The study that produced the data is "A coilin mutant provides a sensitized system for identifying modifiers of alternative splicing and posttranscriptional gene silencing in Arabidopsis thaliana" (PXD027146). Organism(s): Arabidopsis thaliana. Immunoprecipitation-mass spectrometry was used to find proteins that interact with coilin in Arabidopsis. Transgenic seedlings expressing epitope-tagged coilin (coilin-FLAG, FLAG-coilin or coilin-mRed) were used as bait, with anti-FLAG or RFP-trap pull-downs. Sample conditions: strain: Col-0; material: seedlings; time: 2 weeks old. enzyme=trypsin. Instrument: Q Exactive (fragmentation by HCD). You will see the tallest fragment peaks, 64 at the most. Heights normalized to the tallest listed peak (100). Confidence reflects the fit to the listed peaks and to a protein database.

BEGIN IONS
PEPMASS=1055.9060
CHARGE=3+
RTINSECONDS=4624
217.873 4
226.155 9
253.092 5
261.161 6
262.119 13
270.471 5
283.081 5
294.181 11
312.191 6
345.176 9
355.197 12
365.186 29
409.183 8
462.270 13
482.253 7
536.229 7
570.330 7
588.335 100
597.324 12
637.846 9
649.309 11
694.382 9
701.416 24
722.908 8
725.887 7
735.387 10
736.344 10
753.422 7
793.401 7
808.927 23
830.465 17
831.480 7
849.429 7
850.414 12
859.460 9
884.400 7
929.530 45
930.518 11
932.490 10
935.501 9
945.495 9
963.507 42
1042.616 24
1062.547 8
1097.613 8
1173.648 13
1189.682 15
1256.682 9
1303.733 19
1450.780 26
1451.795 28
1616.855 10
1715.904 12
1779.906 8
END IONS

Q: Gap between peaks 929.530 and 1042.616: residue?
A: Spacing 113.086 -> leucine or isoleucine (L/I), residue mass 113.084.

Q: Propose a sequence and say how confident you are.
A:
1. KVSPWHDIPLTLGDGVFNFIVEIPKESK (secure)

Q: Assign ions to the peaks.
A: y5 at 588.34 | y6 at 701.42 | y7 at 830.47 | y8 at 929.53 | y9 at 1042.62 | y10 at 1189.68 | y11 at 1303.73 | y12 at 1450.78 | y12²⁺ at 725.89 | b6 at 735.39 | b7 at 850.41 | b8 at 963.51 | b8²⁺ at 482.25 | b10 at 1173.65 | b11²⁺ at 637.85 | b12²⁺ at 694.38 | b13²⁺ at 722.91 | b15 at 1616.86 | b15²⁺ at 808.93 | b16 at 1715.90 | b19²⁺ at 1062.55 | y3-H2O at 345.18 | y5-H2O at 570.33 | b8-H2O at 945.50 | b11-H2O at 1256.68 | int. PK at 226.16 | int. HD at 253.09 | int. FI at 261.16 | int. FN at 262.12 | int. PLT-H2O at 294.18 | int. PLT at 312.19 | int. PKE at 355.20 | int. FNF at 409.18 | int. PLTLGD at 597.32 | int. PWHDI at 649.31 | y12+i at 1451.80

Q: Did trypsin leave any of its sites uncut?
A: 2, on the C-terminal side of K1 and K25.

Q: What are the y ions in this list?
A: y5, y6, y7, y8, y9, y10, y11 and y12.